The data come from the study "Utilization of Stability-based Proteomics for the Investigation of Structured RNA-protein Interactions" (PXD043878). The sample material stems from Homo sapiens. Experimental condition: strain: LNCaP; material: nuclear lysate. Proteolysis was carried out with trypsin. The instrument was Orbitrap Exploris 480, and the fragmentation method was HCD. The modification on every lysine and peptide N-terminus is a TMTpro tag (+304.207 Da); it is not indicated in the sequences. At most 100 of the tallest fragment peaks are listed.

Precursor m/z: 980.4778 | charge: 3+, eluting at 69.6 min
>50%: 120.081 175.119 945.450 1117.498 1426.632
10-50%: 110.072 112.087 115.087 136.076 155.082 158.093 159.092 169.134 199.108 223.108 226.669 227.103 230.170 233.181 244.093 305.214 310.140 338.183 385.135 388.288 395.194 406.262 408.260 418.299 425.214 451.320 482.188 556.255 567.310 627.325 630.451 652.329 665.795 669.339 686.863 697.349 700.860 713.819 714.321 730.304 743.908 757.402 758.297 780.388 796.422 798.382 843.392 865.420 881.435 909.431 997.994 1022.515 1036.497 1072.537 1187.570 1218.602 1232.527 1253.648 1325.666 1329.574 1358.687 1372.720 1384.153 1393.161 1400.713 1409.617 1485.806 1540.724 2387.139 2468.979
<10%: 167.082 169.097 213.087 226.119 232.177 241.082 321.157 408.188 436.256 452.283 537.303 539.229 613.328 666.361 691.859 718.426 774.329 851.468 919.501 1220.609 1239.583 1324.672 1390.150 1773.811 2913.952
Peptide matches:
1. FDNDRTISFIPPDGDFELMSYR - high, 99%
Error: -0.6 ppm; Intensity explained: 52%; Bonds covered: 17 of 21; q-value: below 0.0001; Protein match: AP-1 complex subunit mu-2 (AP1M2, Q9Y6Q5); Precursor neutral mass: 2938.412 Da; Residues whose order the peaks leave open: N3-D4, R5-I7, G14-D15
What each peak is:
y1 175.12
y2 338.18
y3 425.21
y4 556.26
y5 669.34
y6 798.38
y7 945.45
y9 1117.50
y10 1232.53
y11 1329.57
y12 1426.63
y12^2+ 713.82
y15 1773.81
y18^2+ 1072.54
b1 452.28
b2 567.31
b8 1253.65
b8^2+ 627.33
b9 1400.71
b9^2+ 700.86
b10^2+ 757.40
b15^2+ 997.99
y1-NH3 158.09
y2-NH3 321.16
y3-NH3 408.19
y4-NH3 539.23
y12-NH3 1409.62
b6-NH3 1036.50
b9-H2O^2+ 691.86
a9 1372.72
PD internal 213.09
PPD internal 310.14
PDGD internal 385.14
PPDGD internal 482.19
R-NH3 immonium 112.09
F immonium 120.08
Y immonium 136.08
intact tag 305.21
y12^2+ M+1 714.32